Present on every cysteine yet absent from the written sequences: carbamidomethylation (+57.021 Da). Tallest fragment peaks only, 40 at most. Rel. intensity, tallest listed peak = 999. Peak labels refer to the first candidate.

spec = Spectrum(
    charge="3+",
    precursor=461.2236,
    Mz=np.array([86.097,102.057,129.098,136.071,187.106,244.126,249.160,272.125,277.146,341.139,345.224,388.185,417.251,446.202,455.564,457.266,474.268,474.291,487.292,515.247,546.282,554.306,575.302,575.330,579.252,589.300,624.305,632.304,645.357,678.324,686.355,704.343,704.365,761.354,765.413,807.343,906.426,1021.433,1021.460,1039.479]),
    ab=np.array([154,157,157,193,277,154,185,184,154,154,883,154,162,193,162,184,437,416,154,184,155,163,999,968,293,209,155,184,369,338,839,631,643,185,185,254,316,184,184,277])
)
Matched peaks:
86.097  Imm-L/I
187.106  b(2)
244.126  b(3)
272.125  int GVD
345.224  y(3)
474.268  y(4)
515.247  b(6)
686.355  y(6)-H2O
704.365  y(6)
807.343  b(8)
906.426  y(8)-H2O
1021.460  y(9)-H2O
1039.479  y(9)
First choice: VSGVDGYETEGIR - 0.99
Modified residues: none
Chemical formula: C58H92N16O23
Calculated monoisotopic mass: 1380.6521 Da
Mass error: -2.3 ppm
Intensity explained: 39%
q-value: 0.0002
Protein: DNA replication licensing factor MCM6 (MCM6, Q14566)
Protein's organism: Homo sapiens
Precursor neutral mass: 1380.649 Da
Stretches of unproven order: V1-S2, D5-G6, G11-R13

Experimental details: The sample is from Homo sapiens. Experimental condition: strain: induced pluripotent stem cell line 606A1, passage 46; material: cell lysate. Enzyme: trypsin. For these measurements the instrument was TripleTOF 5600.